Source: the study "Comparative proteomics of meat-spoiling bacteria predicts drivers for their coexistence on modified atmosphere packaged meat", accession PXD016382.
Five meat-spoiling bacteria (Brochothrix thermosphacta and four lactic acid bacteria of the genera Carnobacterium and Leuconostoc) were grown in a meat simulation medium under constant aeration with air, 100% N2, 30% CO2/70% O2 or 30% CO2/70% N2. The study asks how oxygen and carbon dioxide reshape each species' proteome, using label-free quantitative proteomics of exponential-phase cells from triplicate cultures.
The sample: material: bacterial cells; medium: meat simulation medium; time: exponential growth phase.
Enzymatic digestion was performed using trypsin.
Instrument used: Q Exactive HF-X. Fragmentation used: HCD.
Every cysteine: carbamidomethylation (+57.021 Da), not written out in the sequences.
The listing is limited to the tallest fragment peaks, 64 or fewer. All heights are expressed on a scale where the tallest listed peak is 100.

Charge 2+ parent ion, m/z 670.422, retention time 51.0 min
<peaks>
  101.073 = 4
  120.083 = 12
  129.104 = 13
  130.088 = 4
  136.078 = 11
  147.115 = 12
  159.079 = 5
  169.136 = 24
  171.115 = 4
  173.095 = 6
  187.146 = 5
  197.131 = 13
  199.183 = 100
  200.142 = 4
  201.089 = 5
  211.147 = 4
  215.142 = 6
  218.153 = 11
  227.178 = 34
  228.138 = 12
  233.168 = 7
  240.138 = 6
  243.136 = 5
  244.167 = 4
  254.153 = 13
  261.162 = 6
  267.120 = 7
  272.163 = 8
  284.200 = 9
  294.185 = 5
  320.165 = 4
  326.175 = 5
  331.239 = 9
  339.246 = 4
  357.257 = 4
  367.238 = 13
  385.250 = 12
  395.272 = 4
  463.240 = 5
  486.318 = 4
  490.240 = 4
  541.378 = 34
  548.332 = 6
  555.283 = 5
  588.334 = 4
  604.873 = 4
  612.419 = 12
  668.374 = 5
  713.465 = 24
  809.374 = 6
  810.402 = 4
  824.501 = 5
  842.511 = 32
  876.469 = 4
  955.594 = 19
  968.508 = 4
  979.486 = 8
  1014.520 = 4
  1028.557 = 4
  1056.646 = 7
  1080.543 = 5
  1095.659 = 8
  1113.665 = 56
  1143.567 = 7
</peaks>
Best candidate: IIGTLETAPIIAK, probability 0.99
Modifications: none
Calculated mass: 1338.8123 Da
Matched intensity: 73%
Bonds covered: 10 of 12
Measured neutral mass: 1338.829 Da
Residues the ladder does not order: P9-I10
Peaks accounted for:
147.115	y1
218.153	y2
331.239	y3
541.378	y5
612.419	y6
713.465	y7
842.511	y8
955.594	y9
1056.646	y10
1113.665	y11
227.178	b2
284.200	b3
385.250	b4
129.104	y1-18
130.088	y1-17
200.142	y2-18
824.501	y8-18
1095.659	y11-18
548.332	y11-18(2+)
604.873	y12-18(2+)
367.238	b4-18
199.183	a2
357.257	a4
159.079	int. GT
171.115	int. IG
173.095	int. TA
187.146	int. TL-28
197.131	int. TL-18
211.147	int. PI
215.142	int. TL
243.136	int. LE
254.153	int. IGT-18
272.163	int. IGT
395.272	int. APII